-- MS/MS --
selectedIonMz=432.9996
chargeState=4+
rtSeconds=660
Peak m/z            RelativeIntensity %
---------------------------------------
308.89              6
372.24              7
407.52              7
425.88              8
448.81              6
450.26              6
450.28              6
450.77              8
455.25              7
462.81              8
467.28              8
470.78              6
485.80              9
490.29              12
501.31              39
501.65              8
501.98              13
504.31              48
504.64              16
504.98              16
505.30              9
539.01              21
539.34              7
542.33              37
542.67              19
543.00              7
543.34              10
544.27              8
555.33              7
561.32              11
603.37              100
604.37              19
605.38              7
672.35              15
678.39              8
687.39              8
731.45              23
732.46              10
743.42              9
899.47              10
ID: NLKSREGNVKVSREL (confidence 0.99)
PTMs: none
Molecular formula: C72H129N25O24
Calculated mass: 1727.9642 Da
Mass error: +2.9 ppm
Bonds covered: 7 of 14
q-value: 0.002
From protein: Guanine nucleotide-binding protein G(I)/G(S)/G(T) subunit beta-3 (GNB3, P16520)
Residues: 125-139
Organism: Homo sapiens
Order taken from the database: L2-K3, S4-E6, G7-N8, S12-L15
Matched peaks: 450.26 b8(2+) | 501.31 y9(2+) | 504.31 y4 | 539.01 y14(3+) | 603.37 y5 | 604.37 y5 isotope | 678.39 y12-18(2+) | 687.39 y12(2+) | 731.45 y6 | 732.46 y6 isotope | 899.47 b8

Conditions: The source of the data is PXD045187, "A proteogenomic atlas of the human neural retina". Species of origin: Homo sapiens. The sample: material: neural retina; clinical group: healthy (no visual impairment). Proteolysis was carried out with chymotrypsin. Mass spectrometer: timsTOF Pro 2. Fragment masses are of low resolution, good to about 0.5 m/z.